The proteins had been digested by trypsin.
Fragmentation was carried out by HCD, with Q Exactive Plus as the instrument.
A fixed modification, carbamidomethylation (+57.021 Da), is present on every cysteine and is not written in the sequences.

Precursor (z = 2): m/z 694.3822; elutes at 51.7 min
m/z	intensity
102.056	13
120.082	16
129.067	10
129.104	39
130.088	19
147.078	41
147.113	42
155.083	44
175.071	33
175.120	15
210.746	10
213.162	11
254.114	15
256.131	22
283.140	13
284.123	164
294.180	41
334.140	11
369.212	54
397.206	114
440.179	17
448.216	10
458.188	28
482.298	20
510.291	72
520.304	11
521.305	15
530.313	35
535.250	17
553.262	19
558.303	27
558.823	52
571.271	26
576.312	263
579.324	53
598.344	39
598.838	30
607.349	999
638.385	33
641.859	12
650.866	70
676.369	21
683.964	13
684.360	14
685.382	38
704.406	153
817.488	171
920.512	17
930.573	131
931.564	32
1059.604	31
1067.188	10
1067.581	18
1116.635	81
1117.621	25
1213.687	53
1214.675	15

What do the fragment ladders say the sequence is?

The 2+ precursor at m/z 694.3822 corresponds to a neutral mass of 1386.750 Da.

With water plus a proton (19.018) as the starting point, the y ladder from the C-terminus reads:
y1 147.113: +128.095 = K
y2 294.180: +147.067 = F
y ion 576.312: +282.132 = a gap (residues unknown)
y ion 704.406: +128.094 = K
y ion 817.488: +113.082 = L/I
y ion 930.573: +113.085 = L/I
y ion 1116.635: +186.062 = maybe W, or A + D, or E + G; order not shown
y ion 1213.687: +97.052 = P
Difference between MH+ and the last y ion: 174.07 = maybe S + S

Beginning at a proton (1.007), read the b ions from the N-terminus:
b2 175.071: +174.064 = maybe S + S
b ion 458.188: +283.117 = maybe P + W; order not shown
b ion 571.271: +113.083 = L/I
b ion 684.360: +113.089 = L/I

From these steps alone: {174.064}P{186.062}LLK{282.132}FK. L = Leu or Ile.

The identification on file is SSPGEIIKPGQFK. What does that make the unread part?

SS weighs 174.064, for the gap of 174.064.
GE weighs 186.064, for the gap of 186.062.
PGQ weighs 282.133, for the gap of 282.132.
Peptide mass: 1386.751 Da (calculated).

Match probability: 0.99
Peak assignments: 102.056: immonium E, 120.082: immonium F, 130.088: y(1)-NH3, 147.078: a(2), 147.113: y(1), 175.071: b(2), 254.114: b(3)-H2O, 283.140: PGQ internal, 284.123: PGE internal, 294.180: y(2), 397.206: PGEI internal, 440.179: b(5)-H2O, 458.188: b(5), 510.291: PGEII internal, 521.305: y(9)-H2O²⁺, 530.313: y(9)²⁺, 553.262: b(6)-H2O, 558.823: y(10)²⁺, 571.271: b(6), 576.312: y(5), 598.344: y(11)-H2O²⁺, 598.838: y(11)-NH3²⁺, 607.349: y(11)²⁺, 638.385: PGEIIK internal, 641.859: y(12)-H2O²⁺, 650.866: y(12)²⁺, 684.360: b(7), 685.382: precursor-H2O²⁺, 704.406: y(6), 817.488: y(7), 930.573: y(8), 1116.635: y(10), 1213.687: y(11)